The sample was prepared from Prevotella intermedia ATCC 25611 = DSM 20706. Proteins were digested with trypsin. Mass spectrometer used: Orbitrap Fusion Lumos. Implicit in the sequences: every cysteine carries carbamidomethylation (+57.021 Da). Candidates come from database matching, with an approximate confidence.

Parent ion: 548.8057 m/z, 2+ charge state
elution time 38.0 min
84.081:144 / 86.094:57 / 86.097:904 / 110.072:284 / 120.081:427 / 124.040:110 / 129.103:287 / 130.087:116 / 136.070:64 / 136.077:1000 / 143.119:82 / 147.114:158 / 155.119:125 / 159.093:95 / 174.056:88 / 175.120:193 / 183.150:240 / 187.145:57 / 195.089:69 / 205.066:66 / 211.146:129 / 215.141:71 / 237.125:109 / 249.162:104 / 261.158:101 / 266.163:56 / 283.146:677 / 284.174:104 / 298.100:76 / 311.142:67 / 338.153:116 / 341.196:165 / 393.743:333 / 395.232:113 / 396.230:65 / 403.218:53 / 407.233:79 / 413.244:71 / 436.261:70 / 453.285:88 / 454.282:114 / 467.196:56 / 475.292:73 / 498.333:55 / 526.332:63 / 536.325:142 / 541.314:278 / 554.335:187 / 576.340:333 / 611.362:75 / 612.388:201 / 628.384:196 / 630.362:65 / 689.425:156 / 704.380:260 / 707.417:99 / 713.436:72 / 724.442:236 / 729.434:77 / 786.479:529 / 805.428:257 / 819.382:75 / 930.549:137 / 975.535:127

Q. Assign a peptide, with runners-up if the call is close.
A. YFPLTTINK
Confidence: confident, 99%
Runners-up: none found

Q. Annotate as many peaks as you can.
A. 84.08 [Imm-K-NH3], 86.10 [Imm-L/I], 120.08 [Imm-F], 129.10 [y1-H2O+], 130.09 [y1-NH3+], 136.08 [Imm-Y], 147.11 [y1+], 183.15 [internal-PL-CO], 187.15 [internal-LT-CO], 211.15 [internal-PL], 215.14 [internal-LT], 261.16 [y2+], 283.15 [a2+], 311.14 [b2+], 393.74 [y7++], 413.24 [internal-PLTT], 475.29 [y4+], 576.34 [y5+], 689.43 [y6+], 786.48 [y7+]